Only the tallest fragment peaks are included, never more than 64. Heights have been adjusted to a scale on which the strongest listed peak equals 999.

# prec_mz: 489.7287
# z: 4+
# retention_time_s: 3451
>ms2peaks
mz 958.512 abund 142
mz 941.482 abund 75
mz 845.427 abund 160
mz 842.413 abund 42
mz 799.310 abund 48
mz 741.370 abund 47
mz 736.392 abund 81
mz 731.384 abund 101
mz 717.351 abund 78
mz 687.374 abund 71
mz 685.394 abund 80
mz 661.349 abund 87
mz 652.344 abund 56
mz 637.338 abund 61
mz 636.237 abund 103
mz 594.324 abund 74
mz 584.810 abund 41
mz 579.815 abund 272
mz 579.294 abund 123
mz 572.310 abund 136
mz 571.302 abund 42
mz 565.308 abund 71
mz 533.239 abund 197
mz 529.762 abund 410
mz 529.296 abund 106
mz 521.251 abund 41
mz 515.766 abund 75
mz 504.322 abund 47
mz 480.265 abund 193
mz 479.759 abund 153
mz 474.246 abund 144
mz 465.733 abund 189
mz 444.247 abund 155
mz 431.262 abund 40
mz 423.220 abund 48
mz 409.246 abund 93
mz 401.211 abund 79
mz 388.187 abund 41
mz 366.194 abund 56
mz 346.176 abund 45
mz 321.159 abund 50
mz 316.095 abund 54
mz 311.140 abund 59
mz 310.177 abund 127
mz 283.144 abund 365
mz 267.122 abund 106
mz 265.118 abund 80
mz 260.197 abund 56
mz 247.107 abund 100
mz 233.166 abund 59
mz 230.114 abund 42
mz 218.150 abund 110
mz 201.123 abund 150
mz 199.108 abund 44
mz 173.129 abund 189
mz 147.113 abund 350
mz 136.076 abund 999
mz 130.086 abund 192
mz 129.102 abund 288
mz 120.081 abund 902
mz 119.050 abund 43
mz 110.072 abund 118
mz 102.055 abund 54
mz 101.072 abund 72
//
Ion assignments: immonium Q 101.072, immonium E 102.055, immonium H 110.072, immonium F 120.081, y1-H2O 129.102, y1-NH3 130.086, immonium Y 136.076, y1 147.113, y2-NH3 201.123, y2 218.150, y5^2 267.122, int. CPD 316.095, y3 321.159, b6^2 401.211, b7^2 465.733, b8-NH3^2 521.251, b8^2 529.762, y5 533.239, b9^2 579.294, b5 687.374, y7 799.310
Match: RFVFHNEQVYCPDCAK (secure)
Modifications: none
Elemental formula: C87H126N24O24S2
Theoretical neutral mass: 1954.8818 Da
Error: +2.0 ppm
Intensity explained: 53%
Cleavages seen: 9 of 15
Source protein: Four and a half LIM domains protein 1 (Fhl1, P97447)
Position in protein: 263-278
Organism: Mus musculus
Precursor neutral mass: 1954.886 Da

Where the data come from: The sample derives from Mus musculus. Conditions of this sample: strain: C57BL/10J; extract: SDS lysate, MED FASP LysC and trypsin digest. Proteins were subjected to digestion with trypsin. Precursors were fragmented using HCD; instrument: Q Exactive HF.